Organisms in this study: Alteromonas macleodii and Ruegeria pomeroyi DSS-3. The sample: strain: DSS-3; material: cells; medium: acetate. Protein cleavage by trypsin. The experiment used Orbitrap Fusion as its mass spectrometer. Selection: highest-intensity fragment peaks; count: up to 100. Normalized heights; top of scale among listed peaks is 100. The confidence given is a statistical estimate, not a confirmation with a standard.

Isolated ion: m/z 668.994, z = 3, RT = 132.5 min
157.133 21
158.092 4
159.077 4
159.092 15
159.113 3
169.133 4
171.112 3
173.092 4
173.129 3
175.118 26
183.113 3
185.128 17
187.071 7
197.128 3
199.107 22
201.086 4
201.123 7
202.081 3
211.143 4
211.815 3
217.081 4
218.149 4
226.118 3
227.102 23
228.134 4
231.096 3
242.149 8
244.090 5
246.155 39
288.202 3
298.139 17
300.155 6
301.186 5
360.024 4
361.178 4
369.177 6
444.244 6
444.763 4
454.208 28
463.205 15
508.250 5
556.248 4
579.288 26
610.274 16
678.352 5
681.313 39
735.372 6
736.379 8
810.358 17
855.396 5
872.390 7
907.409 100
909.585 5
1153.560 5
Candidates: {"ALDGESLDALLPEAFANCR": "99%"}
Modifications: none
Molecular formula: C86H137N23O30S
Calculated mass: 2003.9622 Da
Intensity explained: 66%
Cleavages seen: 9 of 18
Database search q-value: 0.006
From protein: Protein translocase subunit SecA 1 (secA1, Q5LWK0)
Protein's organism: Ruegeria pomeroyi
Identified fragments:
ion	m/z
a2	157.133
y1-NH3	158.092
GE-CO internal	159.077
EA-CO internal	173.092
SL-CO internal	173.129
y1	175.118
SL-H2O internal	183.113
b2	185.128
GE internal	187.071
PE-CO internal	199.107
EA internal	201.086
SL internal	201.123
LP internal	211.143
ES internal	217.081
PE internal	227.102
PEA internal	298.139
b3	300.155
y8++	454.208
y4	463.205
y5	610.274
y6	681.313
y7	810.358
b9	872.390
y8	907.409